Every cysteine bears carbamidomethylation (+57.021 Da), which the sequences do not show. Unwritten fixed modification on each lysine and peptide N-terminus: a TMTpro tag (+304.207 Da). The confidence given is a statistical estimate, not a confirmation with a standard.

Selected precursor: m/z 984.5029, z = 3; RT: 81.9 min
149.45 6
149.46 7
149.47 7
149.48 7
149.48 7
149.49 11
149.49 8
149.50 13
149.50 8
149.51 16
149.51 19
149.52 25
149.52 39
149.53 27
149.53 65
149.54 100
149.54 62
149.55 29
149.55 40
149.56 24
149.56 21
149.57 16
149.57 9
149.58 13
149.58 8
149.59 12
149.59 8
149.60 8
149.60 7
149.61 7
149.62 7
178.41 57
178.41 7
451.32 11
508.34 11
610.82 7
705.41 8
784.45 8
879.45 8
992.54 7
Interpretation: ENSPFLNNVEVEQESFFEGK
Confidence in the match: fairly confident
Modified residues: only the fixed ones | Formula: C120[13C]14H201N27[15N]4O43 | Intensity explained: 6% | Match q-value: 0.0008 | Protein match: Solute carrier family 12 member 7 (SLC12A7, Q9Y666) | Location: 48-67 | Species: Homo sapiens | Measured neutral mass: 2950.487 Da | Order not shown by the fragments: E1-F5, N7-F16, F17-E18
Assigned peaks: 451.32 -> y1; 508.34 -> y2; 784.45 -> y4; 879.45 -> b5; 992.54 -> b6

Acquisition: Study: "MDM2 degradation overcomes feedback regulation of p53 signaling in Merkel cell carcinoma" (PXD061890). The sample was sourced from Homo sapiens. The digestion used trypsin. The instrument in this experiment was Orbitrap Fusion Lumos; ions were fragmented by HCD.